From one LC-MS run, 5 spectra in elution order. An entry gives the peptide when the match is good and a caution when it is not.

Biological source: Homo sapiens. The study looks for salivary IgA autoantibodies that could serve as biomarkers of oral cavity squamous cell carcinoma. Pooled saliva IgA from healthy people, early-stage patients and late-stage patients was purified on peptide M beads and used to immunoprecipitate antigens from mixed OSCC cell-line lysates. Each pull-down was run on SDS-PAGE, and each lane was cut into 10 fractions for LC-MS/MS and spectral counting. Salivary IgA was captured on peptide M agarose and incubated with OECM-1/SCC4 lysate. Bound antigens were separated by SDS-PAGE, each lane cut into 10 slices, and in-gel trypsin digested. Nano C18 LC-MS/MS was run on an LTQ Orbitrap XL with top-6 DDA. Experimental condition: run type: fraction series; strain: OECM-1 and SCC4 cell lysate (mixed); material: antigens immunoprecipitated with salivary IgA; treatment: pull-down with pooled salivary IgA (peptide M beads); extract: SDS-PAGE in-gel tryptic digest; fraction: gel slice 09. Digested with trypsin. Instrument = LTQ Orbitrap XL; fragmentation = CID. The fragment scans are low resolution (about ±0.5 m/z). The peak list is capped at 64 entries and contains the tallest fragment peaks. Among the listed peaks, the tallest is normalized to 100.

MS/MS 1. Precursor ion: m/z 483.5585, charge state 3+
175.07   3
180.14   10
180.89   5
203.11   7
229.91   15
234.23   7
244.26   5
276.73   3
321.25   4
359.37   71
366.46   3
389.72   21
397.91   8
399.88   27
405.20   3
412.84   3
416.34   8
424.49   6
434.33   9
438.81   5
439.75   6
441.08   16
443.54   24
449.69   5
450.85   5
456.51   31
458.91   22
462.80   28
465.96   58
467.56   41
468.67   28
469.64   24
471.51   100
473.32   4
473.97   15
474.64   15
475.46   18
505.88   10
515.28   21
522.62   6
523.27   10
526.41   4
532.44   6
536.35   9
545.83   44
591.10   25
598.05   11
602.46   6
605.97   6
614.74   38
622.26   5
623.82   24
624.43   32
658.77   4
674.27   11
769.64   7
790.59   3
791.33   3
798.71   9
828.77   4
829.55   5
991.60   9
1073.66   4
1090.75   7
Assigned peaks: {"y3": 359.37, "b11++": 545.83, "b9++": 467.56, "y12++": 623.82, "y9++ or b9-H2O++": 458.91, "y5": 515.28, "y4++": 229.91, "y10++": 523.27, "y3++": 180.14, "b10": 991.60, "y12+++": 416.34, "b2": 203.11, "b8++": 424.49, "y6": 602.46, "y2-H2O": 244.26, "b4": 405.20}
Leading candidate: SDSDKQQ(+0.98)GSGVPSR, 0.50; else SDSDKQ(+0.98)QGSGVPSR, 0.45

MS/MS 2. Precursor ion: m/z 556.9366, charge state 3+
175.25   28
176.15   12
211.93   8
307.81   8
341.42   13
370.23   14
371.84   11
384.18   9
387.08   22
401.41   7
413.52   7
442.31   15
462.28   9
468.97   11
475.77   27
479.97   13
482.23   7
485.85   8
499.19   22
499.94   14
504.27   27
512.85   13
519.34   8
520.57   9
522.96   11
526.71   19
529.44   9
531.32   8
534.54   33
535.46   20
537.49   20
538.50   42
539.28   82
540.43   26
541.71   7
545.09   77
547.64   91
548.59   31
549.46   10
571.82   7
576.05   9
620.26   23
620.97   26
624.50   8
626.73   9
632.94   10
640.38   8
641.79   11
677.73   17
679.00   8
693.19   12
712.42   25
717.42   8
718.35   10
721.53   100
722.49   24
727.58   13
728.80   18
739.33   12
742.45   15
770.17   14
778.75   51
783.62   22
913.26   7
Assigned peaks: none
Leading candidate: unassigned

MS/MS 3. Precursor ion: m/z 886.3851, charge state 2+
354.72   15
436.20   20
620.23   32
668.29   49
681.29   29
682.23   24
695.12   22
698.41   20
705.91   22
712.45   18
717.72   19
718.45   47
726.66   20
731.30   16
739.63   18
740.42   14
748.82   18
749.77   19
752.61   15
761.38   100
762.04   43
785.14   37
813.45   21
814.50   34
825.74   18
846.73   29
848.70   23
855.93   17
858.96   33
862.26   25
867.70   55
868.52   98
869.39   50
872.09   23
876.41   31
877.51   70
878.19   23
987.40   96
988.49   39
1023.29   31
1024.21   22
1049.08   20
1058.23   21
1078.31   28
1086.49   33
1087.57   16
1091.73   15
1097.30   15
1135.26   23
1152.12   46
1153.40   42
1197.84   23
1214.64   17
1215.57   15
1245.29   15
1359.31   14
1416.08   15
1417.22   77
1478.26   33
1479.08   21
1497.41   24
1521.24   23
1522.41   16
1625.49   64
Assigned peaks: {"y13++": 761.38, "precursor-H2O++": 877.51, "b14": 1625.49, "b9": 1152.12, "y6": 620.23, "b8": 1023.29, "b9-NH3": 1135.26, "b8 isotope": 1024.21, "b14++": 813.45, "y12++": 717.72, "b13++": 748.82, "y7-H2O": 731.30}
Leading candidate: SYSC(+71.04)QVM(+15.99)HEGSTVEK, 0.55

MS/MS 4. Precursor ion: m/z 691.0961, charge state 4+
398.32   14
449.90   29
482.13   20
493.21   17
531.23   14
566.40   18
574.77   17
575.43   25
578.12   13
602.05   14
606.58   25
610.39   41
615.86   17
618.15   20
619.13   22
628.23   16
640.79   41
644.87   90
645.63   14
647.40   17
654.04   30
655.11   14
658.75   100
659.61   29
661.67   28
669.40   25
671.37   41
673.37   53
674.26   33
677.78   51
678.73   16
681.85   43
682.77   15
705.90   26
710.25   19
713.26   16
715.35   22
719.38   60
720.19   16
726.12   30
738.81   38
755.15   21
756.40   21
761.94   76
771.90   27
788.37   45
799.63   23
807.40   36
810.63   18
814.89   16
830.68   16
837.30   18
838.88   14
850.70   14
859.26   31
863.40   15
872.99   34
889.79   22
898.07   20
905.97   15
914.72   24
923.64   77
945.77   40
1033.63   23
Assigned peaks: none
Leading candidate: unknown

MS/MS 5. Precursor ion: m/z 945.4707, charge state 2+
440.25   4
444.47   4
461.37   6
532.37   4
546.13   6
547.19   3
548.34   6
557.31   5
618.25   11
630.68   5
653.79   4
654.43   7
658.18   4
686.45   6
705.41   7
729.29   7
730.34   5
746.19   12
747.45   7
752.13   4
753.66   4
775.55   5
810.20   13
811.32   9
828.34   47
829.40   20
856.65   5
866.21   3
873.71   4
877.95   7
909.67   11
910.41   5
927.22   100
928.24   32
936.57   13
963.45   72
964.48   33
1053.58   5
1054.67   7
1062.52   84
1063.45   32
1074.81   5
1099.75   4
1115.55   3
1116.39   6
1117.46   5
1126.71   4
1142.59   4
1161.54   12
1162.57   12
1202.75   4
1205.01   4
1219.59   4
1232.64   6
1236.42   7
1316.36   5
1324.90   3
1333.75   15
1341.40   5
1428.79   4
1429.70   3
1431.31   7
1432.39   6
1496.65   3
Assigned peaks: {"b8": 927.22, "y10": 1062.52, "y9": 963.45, "b7": 828.34, "y9 isotope": 964.48, "y10 isotope": 1063.45, "b8 isotope": 928.24, "b7 isotope": 829.40, "y13": 1333.75, "b7-H2O": 810.20, "precursor-H2O++": 936.57, "y11": 1161.54, "y6": 654.43, "b6": 729.29, "y12": 1232.64, "b8-NH3": 910.41, "b4": 557.31, "b11-NH3": 1219.59, "b5": 658.18}
Leading candidate: NKC(+47.98)YTAVVPLVYGGETK, 0.85
Mods: trioxidation on C3
Mass error: +1.5 ppm
Share of listed intensity explained: 68%
Species: Homo sapiens